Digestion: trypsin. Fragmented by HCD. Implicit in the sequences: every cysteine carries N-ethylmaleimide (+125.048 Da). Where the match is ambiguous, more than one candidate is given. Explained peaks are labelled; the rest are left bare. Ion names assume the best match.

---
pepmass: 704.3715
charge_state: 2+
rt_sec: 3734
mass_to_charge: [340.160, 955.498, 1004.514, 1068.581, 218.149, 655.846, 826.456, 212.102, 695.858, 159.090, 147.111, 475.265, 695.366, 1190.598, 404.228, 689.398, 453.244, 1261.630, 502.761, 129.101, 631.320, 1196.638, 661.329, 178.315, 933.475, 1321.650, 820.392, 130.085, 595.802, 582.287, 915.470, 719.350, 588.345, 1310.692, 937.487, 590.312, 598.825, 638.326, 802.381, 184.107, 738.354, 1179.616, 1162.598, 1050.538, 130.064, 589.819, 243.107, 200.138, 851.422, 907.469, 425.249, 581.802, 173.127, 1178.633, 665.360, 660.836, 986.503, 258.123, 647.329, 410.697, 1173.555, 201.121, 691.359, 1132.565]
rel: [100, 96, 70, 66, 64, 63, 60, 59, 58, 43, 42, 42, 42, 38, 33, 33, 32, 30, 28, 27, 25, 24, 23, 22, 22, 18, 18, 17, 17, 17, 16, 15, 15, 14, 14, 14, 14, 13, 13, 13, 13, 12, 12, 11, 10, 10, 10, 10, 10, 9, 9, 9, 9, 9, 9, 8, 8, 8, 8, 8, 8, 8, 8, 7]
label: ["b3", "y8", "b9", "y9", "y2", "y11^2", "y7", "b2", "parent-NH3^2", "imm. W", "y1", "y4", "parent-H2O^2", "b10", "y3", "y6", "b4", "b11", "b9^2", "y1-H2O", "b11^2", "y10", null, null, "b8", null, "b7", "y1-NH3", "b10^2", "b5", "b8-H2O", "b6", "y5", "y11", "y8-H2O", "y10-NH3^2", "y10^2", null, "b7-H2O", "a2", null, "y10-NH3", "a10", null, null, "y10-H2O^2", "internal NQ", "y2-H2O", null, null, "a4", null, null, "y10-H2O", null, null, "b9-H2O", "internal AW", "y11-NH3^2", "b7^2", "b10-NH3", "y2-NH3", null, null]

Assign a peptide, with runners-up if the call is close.
PNQIEHTIAWAK (0.99)